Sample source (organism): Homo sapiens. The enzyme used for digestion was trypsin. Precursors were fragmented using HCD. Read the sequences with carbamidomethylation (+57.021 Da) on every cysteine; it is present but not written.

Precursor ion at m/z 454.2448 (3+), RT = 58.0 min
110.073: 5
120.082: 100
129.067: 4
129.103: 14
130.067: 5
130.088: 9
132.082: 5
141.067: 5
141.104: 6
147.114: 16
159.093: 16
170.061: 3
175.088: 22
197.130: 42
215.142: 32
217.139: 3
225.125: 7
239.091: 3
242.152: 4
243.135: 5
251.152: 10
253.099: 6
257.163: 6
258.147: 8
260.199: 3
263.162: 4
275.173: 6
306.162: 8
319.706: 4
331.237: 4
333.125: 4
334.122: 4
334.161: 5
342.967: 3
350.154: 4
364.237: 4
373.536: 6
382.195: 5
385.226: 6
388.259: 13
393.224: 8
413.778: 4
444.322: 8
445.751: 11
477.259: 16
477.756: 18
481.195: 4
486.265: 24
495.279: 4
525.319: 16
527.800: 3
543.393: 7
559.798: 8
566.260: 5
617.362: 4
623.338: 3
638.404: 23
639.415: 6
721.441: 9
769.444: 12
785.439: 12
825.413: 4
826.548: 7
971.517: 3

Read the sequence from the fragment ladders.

Precursor (3+) at m/z 454.2448: neutral mass 1359.713 Da.

y-ion series, C-terminus onward, starting at 19.018 (water plus a proton):
y1 147.114: +128.096 = K
y2 275.173: +128.059 = Q
y3 388.259: +113.086 = L/I
y4 525.319: +137.060 = H
y5 638.404: +113.085 = L/I
y6 785.439: +147.035 = M(+15.99)
y7 971.517: +186.078 = W
Going from the last y ion to the whole peptide (MH+): 389.20 = residues left unassigned

Result: <389.20>WM(ox)LHLQK, incomplete where a mass is shown. Read L as L or I.

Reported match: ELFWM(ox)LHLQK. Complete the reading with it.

389.20 = ELF (calculated 389.195)
Calculated mass 1359.701 Da; observed 1359.713 Da.

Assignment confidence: 99%
Peak labels: 110.073: imm(H), 120.082: imm(F), 129.103: y1-H2O, 130.088: y1-NH3, 147.114: y1, 159.093: imm(W), 215.142: a2, 225.125: b2-H2O, 242.152: LQ internal, 243.135: b2, 251.152: LH internal, 257.163: y2-H2O, 258.147: y2-NH3, 263.162: y4 2+, 275.173: y2, 319.706: y5 2+, 334.122: WM(ox) internal, 364.237: LHL internal, 373.536: y8 3+, 388.259: y3, 393.224: y6 2+, 477.756: y7-NH3 2+, 481.195: FWM(ox) internal, 486.265: y7 2+, 525.319: y4, 527.800: y8-CH4SO 2+, 559.798: y8 2+, 638.404: y5, 721.441: y6-CH4SO, 785.439: y6, 971.517: y7